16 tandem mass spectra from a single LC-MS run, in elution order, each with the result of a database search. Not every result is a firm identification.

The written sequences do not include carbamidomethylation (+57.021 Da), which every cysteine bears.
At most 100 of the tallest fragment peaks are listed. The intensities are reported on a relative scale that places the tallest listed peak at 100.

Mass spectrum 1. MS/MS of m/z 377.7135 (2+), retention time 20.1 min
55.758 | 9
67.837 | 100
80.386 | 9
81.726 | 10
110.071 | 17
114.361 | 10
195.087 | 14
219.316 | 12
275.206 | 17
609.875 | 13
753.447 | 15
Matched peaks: none
Assignment: no reliable match
Measured neutral mass: 753.412 Da

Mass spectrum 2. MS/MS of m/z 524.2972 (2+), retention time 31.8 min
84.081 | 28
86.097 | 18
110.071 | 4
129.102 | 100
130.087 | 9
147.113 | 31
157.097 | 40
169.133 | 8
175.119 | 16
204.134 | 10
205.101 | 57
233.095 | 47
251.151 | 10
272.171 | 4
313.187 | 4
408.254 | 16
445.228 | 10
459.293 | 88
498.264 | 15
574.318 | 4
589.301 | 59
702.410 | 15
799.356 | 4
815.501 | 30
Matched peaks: 147.113 (y1 +K), 459.293 (y4 +PSK), 574.318 (y5 +D), 702.410 (y6 +K), 815.501 (y7 +L), 408.254 (y7(2+)), 233.095 (b2 +TM), 589.301 (b5 +LKD), 129.102 (y1-H2O), 130.087 (y1-NH3), 205.101 (a2), 313.187 (internal PSK), 84.081 (immonium K-NH3), 86.097 (immonium L/I)
Assignment: TMLKDPSKK [fairly confident]
Mass error: +0.4 ppm
Measured neutral mass: 1046.580 Da
Residues the ladder does not order: T1-M2, P6-K8

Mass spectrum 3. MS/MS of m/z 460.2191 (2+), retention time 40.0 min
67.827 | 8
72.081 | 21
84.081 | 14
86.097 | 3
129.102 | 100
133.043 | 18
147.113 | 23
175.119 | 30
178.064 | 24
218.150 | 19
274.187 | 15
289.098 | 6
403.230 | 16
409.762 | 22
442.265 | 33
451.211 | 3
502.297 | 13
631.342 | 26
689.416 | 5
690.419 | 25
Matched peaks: 175.119 (y1 +R), 403.230 (y3 +ID), 502.297 (y4 +V), 631.342 (y5 +E), 289.098 (b2 +CQ), 133.043 (a1), 451.211 (p-H2O(2+)), 72.081 (immonium V), 86.097 (immonium L/I)
Assignment: CQEVIDR [fairly confident]
Mass error: +0.8 ppm
Measured neutral mass: 918.424 Da
Residues the ladder does not order: C1-Q2, I5-D6

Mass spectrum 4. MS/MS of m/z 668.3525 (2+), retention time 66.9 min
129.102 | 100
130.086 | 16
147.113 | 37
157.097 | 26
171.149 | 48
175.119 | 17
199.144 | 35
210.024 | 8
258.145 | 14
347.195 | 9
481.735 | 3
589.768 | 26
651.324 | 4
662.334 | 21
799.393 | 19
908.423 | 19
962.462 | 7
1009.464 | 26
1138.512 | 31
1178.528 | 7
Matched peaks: none
Assignment: unassigned
Measured neutral mass: 1334.690 Da
Several fragments fit a peptide of similar m/z: GVTDYHSLDAEK, 2+, precursor 667.82. Ions: 147.113 (y1), 157.097 (b2), 258.145 (b3), 347.195 (y3), 662.334 (y6), 799.393 (y7), 962.462 (y8), 1178.528 (y10)

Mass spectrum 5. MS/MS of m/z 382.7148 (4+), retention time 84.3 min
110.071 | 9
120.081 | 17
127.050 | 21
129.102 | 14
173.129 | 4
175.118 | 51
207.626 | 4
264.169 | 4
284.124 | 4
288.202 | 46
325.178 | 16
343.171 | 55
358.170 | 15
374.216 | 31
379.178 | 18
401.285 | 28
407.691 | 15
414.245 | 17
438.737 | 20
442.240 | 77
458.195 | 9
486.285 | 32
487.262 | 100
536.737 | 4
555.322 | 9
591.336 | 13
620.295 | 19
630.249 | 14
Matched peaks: 175.118 (y1 +R), 591.336 (y4 +PYR), 374.216 (y6(2+) +GV), 438.737 (y7(2+) +E), 487.262 (y8(2+) +P), 325.178 (y8(3+)), 343.171 (b3 +ARD), 442.240 (b4 +V), 555.322 (b5 +L), 414.245 (a4), 284.124 (internal PEG)
Assignment: ARDVLPEGVPYRR [fairly confident]
Mass error: -1.1 ppm
Measured neutral mass: 1526.830 Da
Residues the ladder does not order: A1-D3, G8-V9, P10-R12

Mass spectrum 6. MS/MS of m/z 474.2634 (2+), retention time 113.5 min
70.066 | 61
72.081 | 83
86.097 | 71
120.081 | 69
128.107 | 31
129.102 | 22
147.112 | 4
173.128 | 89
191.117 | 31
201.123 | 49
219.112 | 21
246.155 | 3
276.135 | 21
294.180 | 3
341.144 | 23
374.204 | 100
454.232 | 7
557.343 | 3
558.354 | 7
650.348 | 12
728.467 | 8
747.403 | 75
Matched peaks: 147.112 (y1 +K), 294.180 (y2 +F), 650.348 (y5 +DQI), 747.403 (y6 +P), 374.204 (y6(2+)), 201.123 (b2 +VT), 129.102 (y1-H2O), 173.128 (a2), 341.144 (internal PDQ), 454.232 (internal PDQI), 70.066 (immonium P), 72.081 (immonium V), 86.097 (immonium L/I), 120.081 (immonium F)
Assignment: VTPDQIFK [leaning]
Measured neutral mass: 946.512 Da

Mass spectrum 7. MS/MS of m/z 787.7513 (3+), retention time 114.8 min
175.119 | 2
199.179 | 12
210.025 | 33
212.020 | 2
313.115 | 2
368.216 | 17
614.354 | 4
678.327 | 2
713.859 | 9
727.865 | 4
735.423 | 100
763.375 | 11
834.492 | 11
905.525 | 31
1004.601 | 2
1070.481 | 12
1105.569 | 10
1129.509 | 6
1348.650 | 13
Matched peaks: none
Assignment: no reliable match
Measured neutral mass: 2360.232 Da

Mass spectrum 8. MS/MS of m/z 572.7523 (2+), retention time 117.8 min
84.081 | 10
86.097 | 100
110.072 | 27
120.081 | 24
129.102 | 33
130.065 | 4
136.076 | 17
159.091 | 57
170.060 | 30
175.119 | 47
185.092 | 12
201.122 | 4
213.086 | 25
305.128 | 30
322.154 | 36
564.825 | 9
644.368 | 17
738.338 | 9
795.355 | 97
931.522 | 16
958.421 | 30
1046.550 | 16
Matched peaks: 175.119 (y1 +R), 738.338 (y5), 795.355 (y6 +G), 958.421 (y7 +Y), 322.154 (a2), 120.081 (immonium F), 136.076 (immonium Y), 159.091 (immonium W)
Assignment: WYGFCQQR [fairly confident]
Mass error: -1.7 ppm
Measured neutral mass: 1143.490 Da
Residues the ladder does not order: F4-Q7

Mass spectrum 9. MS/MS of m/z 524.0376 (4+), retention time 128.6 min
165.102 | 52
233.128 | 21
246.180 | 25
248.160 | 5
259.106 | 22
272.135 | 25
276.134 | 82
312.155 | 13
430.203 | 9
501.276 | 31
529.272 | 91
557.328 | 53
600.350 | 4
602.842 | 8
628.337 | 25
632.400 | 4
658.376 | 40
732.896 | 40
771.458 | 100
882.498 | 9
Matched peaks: none
Assignment: none found
Measured neutral mass: 2092.121 Da

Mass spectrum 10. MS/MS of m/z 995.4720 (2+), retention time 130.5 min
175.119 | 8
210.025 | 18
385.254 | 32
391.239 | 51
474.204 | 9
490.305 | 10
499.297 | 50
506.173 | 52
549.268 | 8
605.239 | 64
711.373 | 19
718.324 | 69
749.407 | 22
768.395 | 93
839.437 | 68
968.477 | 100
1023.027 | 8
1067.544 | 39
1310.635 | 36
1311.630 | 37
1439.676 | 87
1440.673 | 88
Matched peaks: none
Assignment: unknown
Measured neutral mass: 1988.929 Da

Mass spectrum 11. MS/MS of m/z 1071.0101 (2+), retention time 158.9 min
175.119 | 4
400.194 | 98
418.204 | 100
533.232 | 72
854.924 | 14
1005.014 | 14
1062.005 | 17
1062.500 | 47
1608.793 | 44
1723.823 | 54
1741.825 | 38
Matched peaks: none
Assignment: no reliable match
Measured neutral mass: 2140.006 Da

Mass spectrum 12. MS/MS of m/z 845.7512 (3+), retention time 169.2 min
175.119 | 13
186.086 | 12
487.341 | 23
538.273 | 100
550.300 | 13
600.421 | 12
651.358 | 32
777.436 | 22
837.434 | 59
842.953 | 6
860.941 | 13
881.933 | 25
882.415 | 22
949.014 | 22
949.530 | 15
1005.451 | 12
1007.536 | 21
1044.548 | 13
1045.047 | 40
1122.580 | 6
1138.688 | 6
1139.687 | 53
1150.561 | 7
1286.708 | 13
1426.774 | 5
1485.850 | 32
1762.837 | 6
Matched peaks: 175.119 (y1 +R), 538.273 (y4 +PHE), 651.358 (y5 +L), 837.434 (y6 +W), 1007.536 (y8 +GL), 1122.580 (y9 +D), 1762.837 (y15), 881.933 (y15(2+)), 186.086 (b2 +GQ)
Assignment: GQSLMQKPPVESMDGLWLPHER [fairly confident]
Mass error: -3.6 ppm
Measured neutral mass: 2534.232 Da
Residues the ladder does not order: G1-Q2, S3-K7, P8-M13, G15-L16, P19-E21

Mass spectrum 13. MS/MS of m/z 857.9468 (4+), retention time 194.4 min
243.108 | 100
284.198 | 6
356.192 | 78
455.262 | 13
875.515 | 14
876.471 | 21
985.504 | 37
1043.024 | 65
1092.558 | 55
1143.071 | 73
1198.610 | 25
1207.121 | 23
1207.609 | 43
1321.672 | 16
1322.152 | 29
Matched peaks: none
Assignment: unidentified
Measured neutral mass: 3427.758 Da

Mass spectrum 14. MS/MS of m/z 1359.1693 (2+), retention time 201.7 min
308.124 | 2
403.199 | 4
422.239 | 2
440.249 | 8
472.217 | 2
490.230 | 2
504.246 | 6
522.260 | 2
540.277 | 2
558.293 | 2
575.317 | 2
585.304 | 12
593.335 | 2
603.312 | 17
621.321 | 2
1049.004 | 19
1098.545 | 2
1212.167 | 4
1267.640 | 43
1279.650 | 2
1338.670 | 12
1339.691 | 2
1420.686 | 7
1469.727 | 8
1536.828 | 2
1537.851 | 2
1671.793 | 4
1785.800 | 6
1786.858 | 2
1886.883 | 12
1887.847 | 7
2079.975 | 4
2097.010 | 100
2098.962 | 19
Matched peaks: 1267.640 (y11), 1338.670 (y12 +A), 1469.727 (y13 +M), 1671.793 (y15 +SD), 1785.800 (y16 +N), 1886.883 (y17 +T), 2097.010 (y19 +PI), 1049.004 (y19(2+)), 1098.545 (y20(2+) +V), 308.124 (b3 +GYS), 522.260 (b5 +LT), 621.321 (b6 +V), 2079.975 (y19-NH3), 403.199 (b4-H2O), 504.246 (b5-H2O), 603.312 (b6-H2O), 593.335 (a6)
Assignment: GYSLTVPITNSDMAPTSTILDETYK [fairly confident]
Mass error: +3.2 ppm
Measured neutral mass: 2716.324 Da
Residues the ladder does not order: G1-S3, L4-T5, P7-I8, S11-D12, P15-K25

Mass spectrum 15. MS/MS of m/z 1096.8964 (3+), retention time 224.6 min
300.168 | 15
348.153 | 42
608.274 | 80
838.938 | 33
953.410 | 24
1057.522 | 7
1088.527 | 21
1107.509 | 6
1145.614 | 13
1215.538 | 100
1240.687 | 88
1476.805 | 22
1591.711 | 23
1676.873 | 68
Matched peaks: none
Assignment: unidentified
Measured neutral mass: 3287.667 Da

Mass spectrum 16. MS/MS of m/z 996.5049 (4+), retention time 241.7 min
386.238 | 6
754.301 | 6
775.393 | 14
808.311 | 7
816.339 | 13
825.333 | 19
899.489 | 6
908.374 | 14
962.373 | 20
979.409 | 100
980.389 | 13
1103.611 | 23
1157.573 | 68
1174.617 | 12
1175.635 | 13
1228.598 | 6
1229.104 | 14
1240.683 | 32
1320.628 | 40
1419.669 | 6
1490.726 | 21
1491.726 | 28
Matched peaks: none
Assignment: unidentified
Measured neutral mass: 3981.990 Da

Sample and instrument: The sample was sourced from Pseudomonas putida KT2440. The sample: strain: PaW85 (KT2440 isogenic); material: whole cells; genotype: wild type; medium: M9 glucose + casamino acids; time: mid-log phase. Digestion was done with trypsin. Acquired on LTQ Orbitrap XL.